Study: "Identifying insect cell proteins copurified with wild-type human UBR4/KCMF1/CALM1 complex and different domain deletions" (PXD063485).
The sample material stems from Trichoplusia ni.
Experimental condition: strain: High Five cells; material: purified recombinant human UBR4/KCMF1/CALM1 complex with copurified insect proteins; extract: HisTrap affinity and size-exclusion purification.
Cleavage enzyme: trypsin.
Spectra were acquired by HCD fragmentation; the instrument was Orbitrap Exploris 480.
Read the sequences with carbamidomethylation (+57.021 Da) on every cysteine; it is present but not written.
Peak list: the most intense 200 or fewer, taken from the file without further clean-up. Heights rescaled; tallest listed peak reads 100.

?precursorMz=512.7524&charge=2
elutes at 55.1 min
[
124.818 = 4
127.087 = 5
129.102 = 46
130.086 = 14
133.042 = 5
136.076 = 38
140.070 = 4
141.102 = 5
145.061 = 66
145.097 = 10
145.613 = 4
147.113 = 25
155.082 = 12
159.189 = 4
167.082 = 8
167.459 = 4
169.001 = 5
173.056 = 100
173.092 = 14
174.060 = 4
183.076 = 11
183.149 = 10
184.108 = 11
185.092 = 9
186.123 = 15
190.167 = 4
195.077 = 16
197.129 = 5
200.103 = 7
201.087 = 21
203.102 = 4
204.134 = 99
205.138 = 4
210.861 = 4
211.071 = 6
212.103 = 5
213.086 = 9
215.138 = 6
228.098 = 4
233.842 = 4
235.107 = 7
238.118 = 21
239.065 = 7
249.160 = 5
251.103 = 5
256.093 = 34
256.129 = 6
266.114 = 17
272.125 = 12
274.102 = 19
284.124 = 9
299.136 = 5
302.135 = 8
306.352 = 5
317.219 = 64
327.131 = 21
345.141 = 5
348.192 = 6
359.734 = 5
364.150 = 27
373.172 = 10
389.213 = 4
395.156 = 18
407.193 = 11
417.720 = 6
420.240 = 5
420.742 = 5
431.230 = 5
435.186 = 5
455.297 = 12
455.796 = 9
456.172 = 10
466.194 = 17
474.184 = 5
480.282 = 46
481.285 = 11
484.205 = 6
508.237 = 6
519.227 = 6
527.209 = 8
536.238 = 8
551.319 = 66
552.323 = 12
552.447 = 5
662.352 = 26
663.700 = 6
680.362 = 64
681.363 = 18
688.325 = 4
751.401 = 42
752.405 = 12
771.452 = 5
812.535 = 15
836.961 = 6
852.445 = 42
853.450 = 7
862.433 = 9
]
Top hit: [Carbamyl]-ETAEAYLGK
How sure: 90%
Modified residues: carbamylation on the N-terminus; Molecular formula: C44H69N11O17; Precursor mass error: +2.9 ppm; Bond coverage: 8 of 8; Order not fixed by the main ion series: none
Peak annotations: 147.113: y1, 204.134: y2, 317.219: y3, 480.282: y4, 551.319: y5, 680.362: y6, 751.401: y7, 852.445: y8, 173.056: b1, 274.102: b2, 345.141: b3, 474.184: b4, 129.102: y1-H2O, 130.086: y1-NH3, 186.123: y2-H2O, 662.352: y6-H2O, 417.720: y8-H2O^2, 256.093: b2-H2O, 327.131: b3-H2O, 456.172: b4-H2O, 527.209: b5-H2O, 145.061: a1, 145.097: internal TA-CO, 155.082: internal TA-H2O, 173.092: internal TA, 183.076: internal AE-H2O, 201.087: internal AE, 235.107: internal AY, 272.125: internal AEA, 284.124: internal TAE-H2O, 302.135: internal TAE, 348.192: internal AYL, 364.150: internal EAY, 373.172: internal TAEA, 435.186: internal AEAY, 136.076: Imm-Y, 174.060: b1 isotope, 205.138: y2 isotope, 481.285: y4 isotope, 552.323: y5 isotope, 681.363: y6 isotope, 752.405: y7 isotope, 853.450: y8 isotope